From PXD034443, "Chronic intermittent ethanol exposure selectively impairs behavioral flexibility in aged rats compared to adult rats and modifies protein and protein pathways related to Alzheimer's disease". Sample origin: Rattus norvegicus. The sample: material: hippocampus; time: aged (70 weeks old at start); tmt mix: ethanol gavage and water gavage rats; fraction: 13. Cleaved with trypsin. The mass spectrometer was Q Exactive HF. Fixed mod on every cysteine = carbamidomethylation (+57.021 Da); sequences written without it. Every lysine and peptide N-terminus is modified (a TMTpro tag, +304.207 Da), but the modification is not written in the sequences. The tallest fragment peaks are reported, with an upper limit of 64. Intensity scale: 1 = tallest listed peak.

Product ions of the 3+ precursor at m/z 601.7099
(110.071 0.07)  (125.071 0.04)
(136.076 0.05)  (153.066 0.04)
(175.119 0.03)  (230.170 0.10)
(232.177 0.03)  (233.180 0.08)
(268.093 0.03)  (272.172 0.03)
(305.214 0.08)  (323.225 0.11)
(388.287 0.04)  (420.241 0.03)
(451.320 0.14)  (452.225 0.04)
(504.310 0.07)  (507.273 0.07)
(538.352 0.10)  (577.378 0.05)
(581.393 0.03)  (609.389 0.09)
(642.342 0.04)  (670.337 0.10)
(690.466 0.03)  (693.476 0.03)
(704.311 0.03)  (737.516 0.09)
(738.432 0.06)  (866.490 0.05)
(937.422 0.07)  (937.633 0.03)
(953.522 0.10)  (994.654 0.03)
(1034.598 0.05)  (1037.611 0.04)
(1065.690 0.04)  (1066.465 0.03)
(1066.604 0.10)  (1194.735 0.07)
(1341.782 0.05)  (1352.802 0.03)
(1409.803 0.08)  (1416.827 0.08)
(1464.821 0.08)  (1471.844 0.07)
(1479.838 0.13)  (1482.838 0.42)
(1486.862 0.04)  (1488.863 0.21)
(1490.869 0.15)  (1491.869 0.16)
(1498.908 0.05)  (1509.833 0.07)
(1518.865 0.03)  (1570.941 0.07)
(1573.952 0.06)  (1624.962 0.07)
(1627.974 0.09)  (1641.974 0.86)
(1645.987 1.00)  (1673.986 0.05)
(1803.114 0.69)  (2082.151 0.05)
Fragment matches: prec 1803.114 | y1 451.320 | y7 953.522 | y8 1066.604 | y3 609.389 | b1 737.516 | whole tag 305.214 | b6 1194.735 | y4 738.432 | y6 866.490 | b5 1065.690 | b8 1352.802 | b4 994.654 | b3 937.633
Peptide call: KISGAEGTK - 90%
Elemental formula: C61[13C]21H142N14[15N]6O23; Calculated mass: 1802.1083 Da; Error: -0.3 ppm; Bonds covered: 7 of 8; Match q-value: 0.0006; Organism: Rattus norvegicus; Order taken from the database: G7-T8